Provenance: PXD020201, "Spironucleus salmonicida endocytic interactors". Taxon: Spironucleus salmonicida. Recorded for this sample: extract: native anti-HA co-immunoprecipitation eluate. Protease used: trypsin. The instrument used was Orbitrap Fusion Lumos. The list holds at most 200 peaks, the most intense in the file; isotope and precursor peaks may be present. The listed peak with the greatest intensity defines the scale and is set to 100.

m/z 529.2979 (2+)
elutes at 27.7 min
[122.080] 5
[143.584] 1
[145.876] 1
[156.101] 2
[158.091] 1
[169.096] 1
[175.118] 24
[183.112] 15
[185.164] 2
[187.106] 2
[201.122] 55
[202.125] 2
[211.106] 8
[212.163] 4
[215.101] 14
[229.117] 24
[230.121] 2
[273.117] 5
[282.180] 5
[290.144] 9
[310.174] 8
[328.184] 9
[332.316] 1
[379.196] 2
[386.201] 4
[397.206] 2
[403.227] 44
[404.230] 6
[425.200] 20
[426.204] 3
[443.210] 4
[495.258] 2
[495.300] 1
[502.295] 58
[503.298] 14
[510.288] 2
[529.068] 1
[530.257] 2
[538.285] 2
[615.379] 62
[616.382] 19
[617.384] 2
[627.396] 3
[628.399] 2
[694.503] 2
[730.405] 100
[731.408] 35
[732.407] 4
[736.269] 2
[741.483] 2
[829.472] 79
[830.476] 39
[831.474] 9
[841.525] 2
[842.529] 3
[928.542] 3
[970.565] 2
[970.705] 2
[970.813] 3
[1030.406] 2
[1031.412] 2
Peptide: EVVDLVLDR, secure
Mods: none; Formula: C46H80N12O16; Mass error: -0.3 ppm; Intensity explained: 90%; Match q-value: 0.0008; Neutral mass: 1056.581 Da; Residues whose order the peaks leave open: none
What each peak is:
- 730.41: y(6)
- 829.47: y(7)
- 615.38: y(5)
- 502.30: y(4)
- 201.12: a(2)
- 403.23: y(3)
- 830.48: y(7) iso1
- 731.41: y(6) iso1
- 175.12: y(1)
- 229.12: b(2)
- 425.20: b(4)-H2O
- 616.38: y(5) iso1
- 503.30: y(4) iso1
- 215.10: int. VD
- 831.47: y(7) iso2
- 328.18: b(3)
- 290.14: y(2)
- 310.17: b(3)-H2O
- 211.11: b(2)-H2O
- 404.23: y(3) iso1
- 273.12: y(2)-NH3
- 732.41: y(6) iso2
- 443.21: b(4)
- 386.20: y(3)-NH3
- 426.20: b(4)-H2O iso1
- 928.54: y(8)
- 202.13: a(2) iso1
- 617.38: y(5) iso2
- 187.11: int. VD-CO
- 538.29: b(5)-H2O
- 230.12: b(2) iso1
- 158.09: y(1)-NH3